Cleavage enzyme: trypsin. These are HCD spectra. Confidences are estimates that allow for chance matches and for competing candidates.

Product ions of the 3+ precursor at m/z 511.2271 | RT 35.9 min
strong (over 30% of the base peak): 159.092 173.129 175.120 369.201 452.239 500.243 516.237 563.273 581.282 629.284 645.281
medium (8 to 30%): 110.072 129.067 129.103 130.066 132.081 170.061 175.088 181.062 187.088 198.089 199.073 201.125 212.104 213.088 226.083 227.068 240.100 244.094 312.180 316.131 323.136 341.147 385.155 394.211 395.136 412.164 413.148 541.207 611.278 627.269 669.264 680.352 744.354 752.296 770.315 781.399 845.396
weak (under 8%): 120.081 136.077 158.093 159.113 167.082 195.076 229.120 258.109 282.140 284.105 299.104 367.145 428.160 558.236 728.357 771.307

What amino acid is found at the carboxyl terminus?
Arginine, R.

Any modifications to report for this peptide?
Yes, it carries oxidation on M9.

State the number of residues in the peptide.
The peptide has 12 residues.

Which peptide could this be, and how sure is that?
QDWEQTVEM[+15.9949]GHR
Chance of being right: 99%

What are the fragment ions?
581.28 -> y5-CH4SO, 159.09 -> imm(W), 175.12 -> y1, 369.20 -> y3, 645.28 -> y5, 452.24 -> y4-CH4SO, 516.24 -> y4, 173.13 -> int TV-CO, 226.08 -> b2-H2O, 669.26 -> b5-H2O, 744.35 -> y6, 680.35 -> y6-CH4SO, 541.21 -> b4-H2O, 201.13 -> int TV, 627.27 -> y5-H2O, 413.15 -> b3-NH3, 781.40 -> y7-CH4SO, 412.16 -> b3-H2O, 227.07 -> b2-NH3, 316.13 -> int WE, 240.10 -> int EQ-H2O, 244.09 -> b2, 770.32 -> b6-H2O, 312.18 -> y2, 845.40 -> y7, 110.07 -> imm(H), 229.12 -> int VE, 158.09 -> y1-NH3, 258.11 -> int EQ

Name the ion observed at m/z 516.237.
The ion y4 accounts for m/z 516.237: the last 4 residues (MGHR), charge 1+.

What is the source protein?
Tetratricopeptide repeat protein 21A (TTC21A, Q8NDW8), residues 228 to 239.

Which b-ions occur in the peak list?
b2.